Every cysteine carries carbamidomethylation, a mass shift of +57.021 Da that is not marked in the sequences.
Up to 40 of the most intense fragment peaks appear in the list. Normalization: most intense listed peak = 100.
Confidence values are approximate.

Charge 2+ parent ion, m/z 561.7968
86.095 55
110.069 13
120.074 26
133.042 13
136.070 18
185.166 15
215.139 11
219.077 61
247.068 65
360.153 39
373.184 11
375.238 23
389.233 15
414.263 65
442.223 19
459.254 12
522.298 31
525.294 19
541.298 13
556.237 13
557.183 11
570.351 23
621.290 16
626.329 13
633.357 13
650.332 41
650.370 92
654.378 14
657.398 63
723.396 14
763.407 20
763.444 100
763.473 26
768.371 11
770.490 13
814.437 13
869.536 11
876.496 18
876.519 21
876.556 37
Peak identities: y3 +ISR at 375.238; y4 +F at 522.298; y5 +Q at 650.370; y6 +L at 763.444; y7 +I at 876.519; b2 +DM at 247.068; b3 +I at 360.153; a2 at 219.077; immonium L/I at 86.095
First choice: DMILQFISR 99%
Molecular formula: C50H83N13O14S; Calculated monoisotopic mass: 1121.5903 Da; Precursor error: -10.0 ppm; Matched intensity: 44%; Bonds covered: 5 of 8; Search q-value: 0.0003; Protein: Dynamin-2 (DNM2, P50570); Taxon: Homo sapiens; Observed mass: 1121.579 Da; Order taken from the database: D1-M2, I7-R9

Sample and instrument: The sample was prepared from Homo sapiens. Conditions of this sample: strain: 585A1 induced pluripotent stem cell line; material: cells. Protease: trypsin. Data acquired on TripleTOF 5600.